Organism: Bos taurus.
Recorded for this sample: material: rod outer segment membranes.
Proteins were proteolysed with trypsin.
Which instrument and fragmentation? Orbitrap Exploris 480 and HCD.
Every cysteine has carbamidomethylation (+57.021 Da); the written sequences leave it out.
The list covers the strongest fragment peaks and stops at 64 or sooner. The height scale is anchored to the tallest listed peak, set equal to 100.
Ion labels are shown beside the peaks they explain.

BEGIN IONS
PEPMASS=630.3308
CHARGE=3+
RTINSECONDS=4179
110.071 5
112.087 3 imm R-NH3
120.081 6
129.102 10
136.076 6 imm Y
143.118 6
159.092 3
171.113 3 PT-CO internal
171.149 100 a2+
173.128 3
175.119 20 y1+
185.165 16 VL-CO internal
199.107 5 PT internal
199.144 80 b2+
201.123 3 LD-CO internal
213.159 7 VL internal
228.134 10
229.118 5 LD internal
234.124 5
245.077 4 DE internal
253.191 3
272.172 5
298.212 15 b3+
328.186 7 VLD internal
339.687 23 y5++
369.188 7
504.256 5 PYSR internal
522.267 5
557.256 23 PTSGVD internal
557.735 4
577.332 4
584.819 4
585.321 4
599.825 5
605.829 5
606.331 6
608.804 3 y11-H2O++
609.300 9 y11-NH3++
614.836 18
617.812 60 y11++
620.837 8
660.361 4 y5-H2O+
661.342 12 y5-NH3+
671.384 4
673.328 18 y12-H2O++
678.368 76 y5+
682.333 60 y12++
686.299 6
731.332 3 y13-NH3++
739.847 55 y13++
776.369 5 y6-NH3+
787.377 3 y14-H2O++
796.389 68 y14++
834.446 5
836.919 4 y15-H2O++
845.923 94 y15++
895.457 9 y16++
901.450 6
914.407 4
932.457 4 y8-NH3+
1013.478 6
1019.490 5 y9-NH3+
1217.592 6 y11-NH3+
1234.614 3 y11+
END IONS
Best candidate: VVVLDEPTSGVDPYSRR
Reliability: almost certain, 99%
Modified residues: none | Cleavages seen: 8 of 16 | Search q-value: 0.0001 | Source protein: Retinal-specific phospholipid-transporting ATPase ABCA4 (ABCA4, F1MWM0) | Protein positions: 1082-1098 | Organism: Bos taurus | Measured neutral mass: 1887.971 Da | Order not fixed by the main ion series: P7-D12, P13-R16